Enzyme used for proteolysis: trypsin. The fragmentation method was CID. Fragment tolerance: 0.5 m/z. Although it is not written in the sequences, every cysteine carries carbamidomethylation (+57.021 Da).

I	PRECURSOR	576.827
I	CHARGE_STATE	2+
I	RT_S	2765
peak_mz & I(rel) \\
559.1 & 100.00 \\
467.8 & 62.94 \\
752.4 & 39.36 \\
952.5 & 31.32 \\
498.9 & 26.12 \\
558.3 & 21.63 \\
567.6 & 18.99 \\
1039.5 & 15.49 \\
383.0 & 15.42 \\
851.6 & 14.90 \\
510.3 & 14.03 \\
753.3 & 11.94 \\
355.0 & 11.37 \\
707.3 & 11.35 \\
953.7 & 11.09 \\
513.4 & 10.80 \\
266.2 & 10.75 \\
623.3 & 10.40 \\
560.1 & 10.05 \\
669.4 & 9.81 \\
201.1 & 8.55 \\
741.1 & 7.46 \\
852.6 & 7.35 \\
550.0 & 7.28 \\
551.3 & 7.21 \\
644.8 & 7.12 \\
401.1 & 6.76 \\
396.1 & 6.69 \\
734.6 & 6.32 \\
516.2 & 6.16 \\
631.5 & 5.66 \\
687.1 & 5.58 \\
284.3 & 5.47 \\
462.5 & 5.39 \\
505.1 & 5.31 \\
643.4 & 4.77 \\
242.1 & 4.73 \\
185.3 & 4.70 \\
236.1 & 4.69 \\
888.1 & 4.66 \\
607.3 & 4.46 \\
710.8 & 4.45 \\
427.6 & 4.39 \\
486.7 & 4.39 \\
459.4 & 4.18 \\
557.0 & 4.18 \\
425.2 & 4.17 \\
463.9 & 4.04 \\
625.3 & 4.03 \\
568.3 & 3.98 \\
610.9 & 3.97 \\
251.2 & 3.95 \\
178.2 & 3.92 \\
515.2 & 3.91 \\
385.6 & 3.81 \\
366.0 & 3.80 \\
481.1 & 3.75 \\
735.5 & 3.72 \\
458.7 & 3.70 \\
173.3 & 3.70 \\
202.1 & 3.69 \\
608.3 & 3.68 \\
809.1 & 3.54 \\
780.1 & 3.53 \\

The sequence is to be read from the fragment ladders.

From precursor m/z 576.827 and charge 2+, the neutral mass comes to 1151.639 Da.

y series, reading in from the C-terminus, initial value water plus a proton (19.018):
y2 266.2: +247.2 = tentatively C(+57.02) + S, order unknown
y4 510.3: +244.1 = tentatively D + E, or F + P, or L/I + M, or M(+15.99) + P, order unknown
y5 623.3: +113.0 = L/I
y6 752.4: +129.1 = E
y7 851.6: +99.2 = V
y8 952.5: +100.9 = T
y9 1039.5: +87.0 = S
End of the y ladder to MH+: 113.1 = L/I

b-ion series, N-terminus onward, starting at 1.007 (a proton):
b2 201.1: +200.1 = tentatively A + E, or L/I + S, or T + V, order unknown
b4 401.1: +200.0 = tentatively A + E, or L/I + S, or T + V, order unknown
b6 643.4: +242.3 = tentatively E + L/I, or K/Q + N, order unknown

Result: LSTVEL[244.1][247.2], incomplete where a mass is shown. Leu and Ile weigh the same, so both are written L.

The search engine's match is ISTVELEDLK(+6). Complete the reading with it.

244.1: ED, 244.070 by calculation
247.2: LK(+6), 247.199 by calculation
Peptide mass: 1151.638 Da (calculated).

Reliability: confident, 99%
What each peak is:
ion	m/z
y8-H2O²⁺	467.8
y6	752.4
y8	952.5
parent-H2O²⁺	567.6
y9	1039.5
b4-H2O	383.0
y7	851.6
y4	510.3
y6 M+1	753.3
y8 M+1	953.7
y2	266.2
y5	623.3
b2	201.1
y7 M+1	852.6
b4	401.1
b3-H2O	284.3
b6	643.4
b6-H2O	625.3